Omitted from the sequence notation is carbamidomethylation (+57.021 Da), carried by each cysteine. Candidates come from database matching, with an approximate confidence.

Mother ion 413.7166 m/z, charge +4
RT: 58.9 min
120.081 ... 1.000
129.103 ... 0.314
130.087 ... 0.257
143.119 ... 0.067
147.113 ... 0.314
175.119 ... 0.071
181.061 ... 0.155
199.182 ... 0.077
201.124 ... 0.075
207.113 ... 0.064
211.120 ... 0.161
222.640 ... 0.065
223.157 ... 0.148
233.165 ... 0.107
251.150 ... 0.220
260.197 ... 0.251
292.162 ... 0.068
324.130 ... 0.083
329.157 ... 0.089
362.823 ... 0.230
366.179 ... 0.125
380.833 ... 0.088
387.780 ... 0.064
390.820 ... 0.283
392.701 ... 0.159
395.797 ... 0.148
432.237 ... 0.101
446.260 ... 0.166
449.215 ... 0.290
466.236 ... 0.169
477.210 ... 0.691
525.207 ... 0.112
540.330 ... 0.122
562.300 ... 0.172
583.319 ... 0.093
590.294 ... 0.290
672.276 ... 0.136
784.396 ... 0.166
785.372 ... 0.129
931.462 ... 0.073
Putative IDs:
1. EDLHILFSNHGEIK (99%)
Calculated monoisotopic mass: 1650.8366 Da | Precursor error: +0.4 ppm | Matched intensity: 63% | Backbone bonds with an ion: 7 of 13 | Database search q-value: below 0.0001 | Protein: Lupus La protein (SSB, P05455) | Position in protein: 247-260 | Organism: Homo sapiens | Measured neutral mass: 1650.837 Da | Order not shown by the fragments: E1-L3, H4-L6, S8-N9, G11-E12
Explained peaks:
m/z 147.113: y1+
m/z 260.197: y2+
m/z 446.260: y4+
m/z 583.319: y5+
m/z 292.162: y5++
m/z 784.396: y7+
m/z 392.701: y7++
m/z 931.462: y8+
m/z 466.236: y8++
m/z 432.237: y11+++
m/z 129.103: y1-H2O+
m/z 130.087: y1-NH3+
m/z 477.210: b4-H2O+
m/z 590.294: b5-H2O+
m/z 223.157: internal LH-CO
m/z 251.150: internal LH
m/z 324.130: internal HGE
m/z 366.179: internal DLH
m/z 120.081: immonium F

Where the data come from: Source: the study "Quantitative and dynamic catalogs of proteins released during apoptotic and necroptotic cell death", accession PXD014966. The origin of the sample is Homo sapiens. Recorded for this sample: treatment: vehicle (DMSO); time: 7 h; method: label-free. Digested with trypsin. Note that fragmentation was by HCD.